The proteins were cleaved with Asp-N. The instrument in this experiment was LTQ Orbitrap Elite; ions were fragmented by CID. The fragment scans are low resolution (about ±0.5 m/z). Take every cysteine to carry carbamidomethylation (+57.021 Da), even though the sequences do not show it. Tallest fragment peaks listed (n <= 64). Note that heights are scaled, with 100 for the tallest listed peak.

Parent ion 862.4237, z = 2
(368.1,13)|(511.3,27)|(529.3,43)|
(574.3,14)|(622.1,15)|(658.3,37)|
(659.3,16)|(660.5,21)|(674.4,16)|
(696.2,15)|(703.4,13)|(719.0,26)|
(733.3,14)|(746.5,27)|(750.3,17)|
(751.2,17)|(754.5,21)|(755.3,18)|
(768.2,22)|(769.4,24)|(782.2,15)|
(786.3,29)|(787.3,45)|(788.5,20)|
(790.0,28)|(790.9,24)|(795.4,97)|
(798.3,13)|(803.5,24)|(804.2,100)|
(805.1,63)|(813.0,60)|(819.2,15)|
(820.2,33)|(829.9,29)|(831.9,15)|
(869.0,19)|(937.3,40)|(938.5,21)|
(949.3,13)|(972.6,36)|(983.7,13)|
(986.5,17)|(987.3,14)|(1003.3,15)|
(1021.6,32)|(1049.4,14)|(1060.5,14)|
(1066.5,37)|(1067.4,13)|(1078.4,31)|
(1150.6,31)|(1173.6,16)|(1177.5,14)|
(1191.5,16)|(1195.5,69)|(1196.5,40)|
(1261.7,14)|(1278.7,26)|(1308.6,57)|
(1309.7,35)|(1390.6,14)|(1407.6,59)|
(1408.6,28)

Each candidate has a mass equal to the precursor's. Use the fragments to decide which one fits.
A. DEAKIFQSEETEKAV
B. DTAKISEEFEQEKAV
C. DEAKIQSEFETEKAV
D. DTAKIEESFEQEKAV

Choice D, DTAKIEESFEQEKAV.

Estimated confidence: almost certain, 99%
Matched peaks:
511.3	b5-H2O
529.3	b5
574.3	y5
658.3	b6
659.3	b6 isotope
703.4	y6
719.0	y12^2+
754.5	y13^2+
769.4	b7-H2O
787.3	b7
788.5	b7 isotope
937.3	y8
938.5	y8 isotope
1021.6	b9
1049.4	y9-NH3
1066.5	y9
1067.4	y9 isotope
1150.6	b10
1177.5	y10-H2O
1195.5	y10
1196.5	y10 isotope
1278.7	b11
1308.6	y11
1309.7	y11 isotope
1390.6	b12-NH3
1407.6	b12
1408.6	b12 isotope